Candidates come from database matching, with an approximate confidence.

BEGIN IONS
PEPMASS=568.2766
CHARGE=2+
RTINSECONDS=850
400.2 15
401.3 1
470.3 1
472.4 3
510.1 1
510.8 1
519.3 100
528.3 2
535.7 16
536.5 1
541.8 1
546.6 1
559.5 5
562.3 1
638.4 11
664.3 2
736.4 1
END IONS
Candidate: [+229.1629]-QNPS[+79.9663]PGAR (90%)
Formula: C41[13C]4H76N14[15N]O17P
Calculated mass: 1134.5386 Da
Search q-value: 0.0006
Taxon: Mus musculus
Observed mass: 1134.539 Da
Stretches of unproven order: Q1-N2, P3-S4, P5-R8
Matched peaks: {"400.2": "y4", "401.3": "y4 13C", "472.4": "b2", "519.3": "parent-H3PO4++", "559.5": "parent-H2O++", "638.4": "b4-H3PO4"}

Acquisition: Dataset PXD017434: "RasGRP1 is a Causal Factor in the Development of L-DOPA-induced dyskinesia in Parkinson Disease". Taxon: Mus musculus. Experimental condition: material: striatum; treatment: L-DOPA; extract: phosphopeptide enrichment (Fe-NTA). For digestion, trypsin was used. MS2 spectra: CID, acquired on Orbitrap Fusion. Fragment masses are of low resolution, good to about 0.5 m/z.